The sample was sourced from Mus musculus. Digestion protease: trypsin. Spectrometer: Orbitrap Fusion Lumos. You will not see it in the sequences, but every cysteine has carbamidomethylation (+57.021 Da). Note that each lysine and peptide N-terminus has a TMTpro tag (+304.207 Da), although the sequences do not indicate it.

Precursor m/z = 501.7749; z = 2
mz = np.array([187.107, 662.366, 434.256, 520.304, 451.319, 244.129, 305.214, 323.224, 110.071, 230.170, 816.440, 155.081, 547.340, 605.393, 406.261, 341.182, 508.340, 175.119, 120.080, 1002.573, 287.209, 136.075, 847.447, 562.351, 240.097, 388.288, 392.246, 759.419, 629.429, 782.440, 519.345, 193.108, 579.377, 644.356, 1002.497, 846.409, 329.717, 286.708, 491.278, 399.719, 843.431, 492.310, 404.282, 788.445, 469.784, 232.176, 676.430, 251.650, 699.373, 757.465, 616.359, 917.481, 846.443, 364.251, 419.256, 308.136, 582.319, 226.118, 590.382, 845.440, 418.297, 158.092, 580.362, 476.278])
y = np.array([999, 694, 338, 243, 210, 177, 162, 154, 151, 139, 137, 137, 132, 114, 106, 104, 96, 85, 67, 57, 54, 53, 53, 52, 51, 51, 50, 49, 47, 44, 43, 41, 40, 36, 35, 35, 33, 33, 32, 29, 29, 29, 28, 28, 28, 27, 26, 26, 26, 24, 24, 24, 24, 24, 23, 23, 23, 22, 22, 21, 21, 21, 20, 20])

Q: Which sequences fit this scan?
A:
1. ELDPGPA (confidence 0.95)

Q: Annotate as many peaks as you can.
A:
y2 187.107
b3 662.366
b1 434.256
y3 244.129
tag ion 305.214
b5 816.440
PG internal 155.081
b2 547.340
a1 406.261
y4 341.182
b4 759.419
a2 519.345
b3-H2O 644.356
a5 788.445
y3-H2O 226.118

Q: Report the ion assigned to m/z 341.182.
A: At m/z 341.182 the ion is y4, which denotes the last 4 residues (PGPA), charge 1+.

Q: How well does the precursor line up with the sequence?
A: Calculation gives m/z 501.7750, hence an error of -0.2 ppm.